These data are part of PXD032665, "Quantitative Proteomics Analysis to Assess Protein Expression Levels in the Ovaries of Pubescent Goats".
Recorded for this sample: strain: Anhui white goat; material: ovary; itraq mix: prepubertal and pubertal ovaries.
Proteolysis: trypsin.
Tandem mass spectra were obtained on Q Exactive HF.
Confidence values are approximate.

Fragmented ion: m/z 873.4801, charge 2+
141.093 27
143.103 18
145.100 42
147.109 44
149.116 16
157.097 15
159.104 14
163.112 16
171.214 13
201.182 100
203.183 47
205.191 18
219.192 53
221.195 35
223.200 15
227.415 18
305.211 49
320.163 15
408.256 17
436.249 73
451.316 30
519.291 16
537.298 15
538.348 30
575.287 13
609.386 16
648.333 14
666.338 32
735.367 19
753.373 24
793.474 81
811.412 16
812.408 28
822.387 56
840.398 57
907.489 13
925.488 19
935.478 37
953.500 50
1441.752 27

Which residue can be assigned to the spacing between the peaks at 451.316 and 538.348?
The peaks are 87.032 apart, matching serine (S) with residue mass 87.032.

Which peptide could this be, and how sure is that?
  (+304.21)-MTESSLPSASK(+304.21), probability 99%

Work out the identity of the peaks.
tag ion = 305.211, a1 = 408.256, b1 = 436.249, y1 = 451.316, b2-H2O = 519.291, b2 = 537.298, y2 = 538.348, y3 = 609.386, b3-H2O = 648.333, b3 = 666.338, b4-H2O = 735.367, b4 = 753.373, y5 = 793.474, a5 = 812.408, b5-H2O = 822.387, b5 = 840.398, a6 = 925.488, b6-H2O = 935.478, b6 = 953.500

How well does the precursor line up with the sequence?
Calc. m/z 873.4818, error -2.0 ppm.